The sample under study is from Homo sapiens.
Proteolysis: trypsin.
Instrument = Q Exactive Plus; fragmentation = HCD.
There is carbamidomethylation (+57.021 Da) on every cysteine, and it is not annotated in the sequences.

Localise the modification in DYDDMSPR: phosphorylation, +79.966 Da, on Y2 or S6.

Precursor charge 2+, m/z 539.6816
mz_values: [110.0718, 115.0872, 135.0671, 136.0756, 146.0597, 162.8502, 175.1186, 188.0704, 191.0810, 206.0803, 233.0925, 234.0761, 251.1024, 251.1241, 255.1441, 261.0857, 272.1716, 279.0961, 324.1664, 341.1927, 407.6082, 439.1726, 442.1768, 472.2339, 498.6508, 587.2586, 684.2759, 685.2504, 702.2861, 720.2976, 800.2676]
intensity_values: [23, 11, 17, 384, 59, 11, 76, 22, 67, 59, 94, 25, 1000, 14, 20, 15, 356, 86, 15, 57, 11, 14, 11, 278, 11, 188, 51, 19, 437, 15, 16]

So it is S6: DYDDMS(ph)PR. A fit to b2 at 279.0961, y5 at 685.2504 and y6 at 800.2676 is obtained with S6 and not with Y2.

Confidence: 99%
Peak labels: imm. Y = 136.0756 | y1 = 175.1186 | a2 = 251.1024 | y2-17 = 255.1441 | b2-18 = 261.0857 | y2 = 272.1716 | b2 = 279.0961 | y3-98 = 341.1927 | y3 = 439.1726 | y4-98 = 472.2339 | y5-98 = 587.2586 | y5 = 685.2504 | y6-98 = 702.2861 | y6 = 800.2676